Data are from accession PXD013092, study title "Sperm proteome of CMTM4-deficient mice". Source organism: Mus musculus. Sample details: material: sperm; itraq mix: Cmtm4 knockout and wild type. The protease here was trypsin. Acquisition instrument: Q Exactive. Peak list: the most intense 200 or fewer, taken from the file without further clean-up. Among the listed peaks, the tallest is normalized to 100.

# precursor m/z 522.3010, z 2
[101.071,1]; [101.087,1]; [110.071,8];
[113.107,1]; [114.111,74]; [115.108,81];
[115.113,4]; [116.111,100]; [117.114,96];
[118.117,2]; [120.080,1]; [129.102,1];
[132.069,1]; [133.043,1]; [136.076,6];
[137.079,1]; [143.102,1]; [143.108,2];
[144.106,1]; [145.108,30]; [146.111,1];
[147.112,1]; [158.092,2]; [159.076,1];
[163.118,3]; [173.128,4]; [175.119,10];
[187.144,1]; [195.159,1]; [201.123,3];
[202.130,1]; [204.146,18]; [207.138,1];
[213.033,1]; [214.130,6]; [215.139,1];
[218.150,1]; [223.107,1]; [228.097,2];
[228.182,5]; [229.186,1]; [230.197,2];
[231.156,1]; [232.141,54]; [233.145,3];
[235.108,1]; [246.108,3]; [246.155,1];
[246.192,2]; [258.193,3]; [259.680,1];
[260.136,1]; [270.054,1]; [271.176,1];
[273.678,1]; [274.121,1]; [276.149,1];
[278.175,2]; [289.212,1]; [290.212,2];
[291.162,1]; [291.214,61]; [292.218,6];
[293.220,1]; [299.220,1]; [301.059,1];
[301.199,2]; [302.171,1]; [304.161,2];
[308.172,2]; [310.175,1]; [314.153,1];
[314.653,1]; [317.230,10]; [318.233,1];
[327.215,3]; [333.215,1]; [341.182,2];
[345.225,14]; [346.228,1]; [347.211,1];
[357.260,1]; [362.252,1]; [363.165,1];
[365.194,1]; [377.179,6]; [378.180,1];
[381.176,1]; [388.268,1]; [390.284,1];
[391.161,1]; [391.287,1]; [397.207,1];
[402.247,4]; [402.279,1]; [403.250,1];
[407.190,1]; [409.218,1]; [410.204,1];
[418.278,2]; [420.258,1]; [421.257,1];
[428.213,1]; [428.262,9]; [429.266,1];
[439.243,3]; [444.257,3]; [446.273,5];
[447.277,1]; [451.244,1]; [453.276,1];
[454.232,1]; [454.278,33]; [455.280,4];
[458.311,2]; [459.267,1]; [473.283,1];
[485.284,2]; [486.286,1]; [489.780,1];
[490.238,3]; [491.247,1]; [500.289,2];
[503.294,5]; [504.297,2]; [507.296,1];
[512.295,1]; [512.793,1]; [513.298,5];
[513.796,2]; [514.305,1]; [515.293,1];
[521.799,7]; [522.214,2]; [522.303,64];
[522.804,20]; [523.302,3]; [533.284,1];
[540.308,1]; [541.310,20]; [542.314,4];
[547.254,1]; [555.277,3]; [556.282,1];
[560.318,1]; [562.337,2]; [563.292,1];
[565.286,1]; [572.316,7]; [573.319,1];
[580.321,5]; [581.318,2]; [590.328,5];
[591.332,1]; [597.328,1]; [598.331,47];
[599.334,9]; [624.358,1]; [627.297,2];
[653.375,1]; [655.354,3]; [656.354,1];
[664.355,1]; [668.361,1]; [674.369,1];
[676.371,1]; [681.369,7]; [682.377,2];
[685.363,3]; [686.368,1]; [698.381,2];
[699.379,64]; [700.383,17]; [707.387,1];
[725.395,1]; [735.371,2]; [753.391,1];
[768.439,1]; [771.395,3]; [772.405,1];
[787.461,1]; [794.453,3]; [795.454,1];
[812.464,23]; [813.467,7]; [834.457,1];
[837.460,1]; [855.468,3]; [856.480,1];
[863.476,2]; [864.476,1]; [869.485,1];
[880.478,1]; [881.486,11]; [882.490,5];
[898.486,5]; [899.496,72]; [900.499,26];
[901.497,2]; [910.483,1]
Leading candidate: [+144.1021]-SITGSYK[+144.1021] - 0.98
Mods: an iTRAQ 4-plex tag on the N-terminus and an iTRAQ 4-plex tag on K7
Formula: C41[13C]6H78N10[15N]2O14
Theoretical neutral mass: 1042.5902 Da
Mass error: -2.7 ppm
Explained intensity: 75%
Cleavages seen: 6 of 6
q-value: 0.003
Taxon: Mus musculus
Measured neutral mass: 1042.587 Da
Order not shown by the fragments: none
Peaks accounted for: 116.11 (tag reporter) | 117.11 (tag reporter) | 115.11 (tag reporter) | 114.11 (tag reporter) | 522.30 (p++) | 699.38 (y(5)) | 291.21 (y(1)) | 232.14 (b(1)) | 598.33 (y(4)) | 454.28 (y(2)) | 145.11 (whole tag) | 812.46 (y(6)) | 522.80 (p++ 13C) | 541.31 (y(3)) | 204.15 (a(1)) | 700.38 (y(5) 13C) | 345.23 (b(2)) | 317.23 (a(2)) | 428.26 (b(3)-H2O) | 599.33 (y(4) 13C) | 681.37 (y(5)-H2O) | 572.32 (b(5)-H2O) | 813.47 (y(6) 13C) | 292.22 (y(1) 13C) | 136.08 (immonium Y) | 590.33 (b(5)) | 503.29 (b(4)) | 580.32 (y(4)-H2O) | 513.30 (p-H2O++) | 446.27 (b(3)) | 455.28 (y(2) 13C) | 115.11 (tag reporter) | 542.31 (y(3) 13C) | 523.30 (y(3)-H2O) | 246.11 (internal TGS) | 233.15 (b(1) 13C) | 327.22 (b(2)-H2O) | 794.45 (y(6)-H2O) | 118.12 (tag reporter 13C) | 513.80 (p-H2O++ 13C) | 504.30 (b(4) 13C) | 485.28 (b(4)-H2O) | 682.38 (y(5)-H2O 13C) | 228.10 (internal TGS-H2O) | 418.28 (a(3)) | 573.32 (b(5)-H2O 13C) | 725.40 (a(6)) | 429.27 (b(3)-H2O 13C) | 146.11 (whole tag 13C) | 346.23 (b(2) 13C) | 591.33 (b(5) 13C) | 753.39 (b(6)) | 159.08 (internal TG) | 215.14 (internal IT) | 293.22 (y(1) 13C2) | 187.14 (internal IT-CO) | 318.23 (a(2) 13C) | 795.45 (y(6)-H2O 13C) | 486.29 (b(4)-H2O 13C) | 137.08 (immonium Y 13C) | 447.28 (b(3) 13C)